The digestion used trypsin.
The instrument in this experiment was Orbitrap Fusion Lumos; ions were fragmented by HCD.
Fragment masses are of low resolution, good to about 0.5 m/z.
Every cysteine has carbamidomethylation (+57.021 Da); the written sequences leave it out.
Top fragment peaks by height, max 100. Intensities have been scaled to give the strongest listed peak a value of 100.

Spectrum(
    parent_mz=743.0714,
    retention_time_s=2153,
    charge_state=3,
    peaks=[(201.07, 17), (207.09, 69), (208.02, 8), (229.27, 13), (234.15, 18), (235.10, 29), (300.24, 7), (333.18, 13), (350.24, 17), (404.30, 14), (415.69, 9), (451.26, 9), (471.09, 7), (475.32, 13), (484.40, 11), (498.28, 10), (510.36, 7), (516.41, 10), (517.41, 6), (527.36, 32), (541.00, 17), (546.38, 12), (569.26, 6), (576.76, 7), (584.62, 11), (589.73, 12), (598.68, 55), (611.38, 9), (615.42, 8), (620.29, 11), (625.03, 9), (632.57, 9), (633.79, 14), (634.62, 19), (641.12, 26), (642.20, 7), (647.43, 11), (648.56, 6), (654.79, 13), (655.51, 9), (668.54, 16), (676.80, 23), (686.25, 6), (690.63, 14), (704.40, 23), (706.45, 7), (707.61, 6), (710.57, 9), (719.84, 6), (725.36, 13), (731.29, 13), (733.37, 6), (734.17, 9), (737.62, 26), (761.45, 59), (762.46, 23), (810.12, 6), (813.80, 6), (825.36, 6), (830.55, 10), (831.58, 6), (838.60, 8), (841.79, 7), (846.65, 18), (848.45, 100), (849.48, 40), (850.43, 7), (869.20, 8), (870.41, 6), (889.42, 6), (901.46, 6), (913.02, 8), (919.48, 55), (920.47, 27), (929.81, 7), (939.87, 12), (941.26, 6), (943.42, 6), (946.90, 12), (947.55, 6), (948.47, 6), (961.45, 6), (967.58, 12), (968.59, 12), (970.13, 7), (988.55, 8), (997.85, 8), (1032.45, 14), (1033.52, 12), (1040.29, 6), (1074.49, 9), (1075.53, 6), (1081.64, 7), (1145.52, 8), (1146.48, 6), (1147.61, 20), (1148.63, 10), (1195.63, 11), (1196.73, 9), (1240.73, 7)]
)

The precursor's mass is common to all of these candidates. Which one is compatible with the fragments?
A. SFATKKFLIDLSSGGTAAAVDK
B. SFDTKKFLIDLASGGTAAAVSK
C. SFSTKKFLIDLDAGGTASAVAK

Option B. Count of matched b and y ions: 8 for A, 31 for B and 15 for C.

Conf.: 99%
Fragment annotation: 207.09 = a2, 234.15 = y2, 235.10 = b2, 333.18 = y3, 350.24 = b3, 404.30 = y4, 451.26 = b4 or y11-H2O++, 475.32 = y5, 484.40 = b8++, 541.00 = b9++, 546.38 = y6, 598.68 = b10++, 647.43 = y7, 654.79 = b11++, 690.63 = b12++, 704.40 = y8, 734.17 = b13++, 761.45 = y9, 848.45 = y10, 849.48 = y10 isotope, 901.46 = y11-H2O, 919.48 = y11, 920.47 = y11 isotope, 967.58 = b8, 1147.61 = y13, 1148.63 = y13 isotope, 1195.63 = b10, 1196.73 = b10 isotope